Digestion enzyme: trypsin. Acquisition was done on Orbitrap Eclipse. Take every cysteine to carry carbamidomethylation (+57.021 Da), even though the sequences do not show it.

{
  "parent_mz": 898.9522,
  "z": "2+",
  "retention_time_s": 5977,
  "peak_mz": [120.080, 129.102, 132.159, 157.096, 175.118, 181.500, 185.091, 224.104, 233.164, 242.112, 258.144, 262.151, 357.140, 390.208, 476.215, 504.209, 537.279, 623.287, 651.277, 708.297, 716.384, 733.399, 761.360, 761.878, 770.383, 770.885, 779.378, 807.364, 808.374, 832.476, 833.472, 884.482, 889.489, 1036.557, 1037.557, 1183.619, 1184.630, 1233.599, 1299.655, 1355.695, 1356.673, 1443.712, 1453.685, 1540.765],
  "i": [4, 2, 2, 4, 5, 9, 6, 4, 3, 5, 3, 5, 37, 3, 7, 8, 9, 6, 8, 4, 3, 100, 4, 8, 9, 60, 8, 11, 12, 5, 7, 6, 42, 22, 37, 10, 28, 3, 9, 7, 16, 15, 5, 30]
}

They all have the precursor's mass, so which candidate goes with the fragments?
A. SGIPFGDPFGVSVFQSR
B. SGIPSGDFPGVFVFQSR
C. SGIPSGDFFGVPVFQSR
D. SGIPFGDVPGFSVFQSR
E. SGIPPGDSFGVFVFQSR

The answer is C, SGIPSGDFFGVPVFQSR.

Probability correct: 99%
Ion assignments: y6 = 733.399; y8 = 889.489; internal PSGD = 357.140; y9 = 1036.557; y10 = 1183.619; y4 = 537.279; y14++ = 770.383; internal PSGDFF = 651.277; y14-NH3++ = 761.878; internal PSGDF = 504.209; y12 = 1355.695; internal PS = 185.091; internal PSG = 242.112; y1 = 175.118; y7 = 832.476; y2 = 262.151; internal GV = 157.096; internal PSG-H2O = 224.104; imm(F) = 120.080; y6-NH3 = 716.384; y3 = 390.208; b3 = 258.144; internal GV-CO = 129.102